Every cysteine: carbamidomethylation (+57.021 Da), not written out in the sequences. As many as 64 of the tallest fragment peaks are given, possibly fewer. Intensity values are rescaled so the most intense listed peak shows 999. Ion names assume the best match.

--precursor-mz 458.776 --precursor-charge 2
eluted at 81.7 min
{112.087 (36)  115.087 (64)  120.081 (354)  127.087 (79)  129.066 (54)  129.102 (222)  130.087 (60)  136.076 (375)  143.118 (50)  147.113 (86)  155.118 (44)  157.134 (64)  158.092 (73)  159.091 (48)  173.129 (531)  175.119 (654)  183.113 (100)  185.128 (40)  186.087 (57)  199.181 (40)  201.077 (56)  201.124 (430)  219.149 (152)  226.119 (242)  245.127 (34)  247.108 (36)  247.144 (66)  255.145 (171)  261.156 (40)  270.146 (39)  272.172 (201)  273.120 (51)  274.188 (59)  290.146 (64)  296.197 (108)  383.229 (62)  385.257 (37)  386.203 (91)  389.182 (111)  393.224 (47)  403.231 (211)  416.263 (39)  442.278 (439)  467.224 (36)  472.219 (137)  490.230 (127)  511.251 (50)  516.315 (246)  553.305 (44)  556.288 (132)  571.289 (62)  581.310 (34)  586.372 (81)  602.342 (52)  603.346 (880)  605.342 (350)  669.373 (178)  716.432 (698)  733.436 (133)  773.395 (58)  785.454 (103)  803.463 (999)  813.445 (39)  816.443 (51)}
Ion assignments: y1 175.119, y2 290.146, y3 403.231, y4 516.315, y5 603.346, y6 716.432, y7 803.463, b2 201.124, y1-NH3 158.092, y2-NH3 273.120, y3-NH3 386.203, y7-H2O 785.454, b2-H2O 183.113, b3-H2O 296.197, b4-H2O 383.229, a2 173.129, immonium R-NH3 112.087
Likeliest peptide: ISLSILDR (confidence 99%)
Modifications: none | Formula: C40H73N11O13 | Theoretical neutral mass: 915.5389 Da | Matched intensity: 52% | Bonds covered: 7 of 7 | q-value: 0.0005 | Protein's organism: Tenebrio molitor | Precursor neutral mass: 915.537 Da

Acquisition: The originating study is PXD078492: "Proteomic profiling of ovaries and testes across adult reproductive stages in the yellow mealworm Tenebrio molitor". Taxonomy: Tenebrio molitor. The peptides result from digestion with trypsin. Recorded with HCD fragmentation (instrument: Q Exactive HF).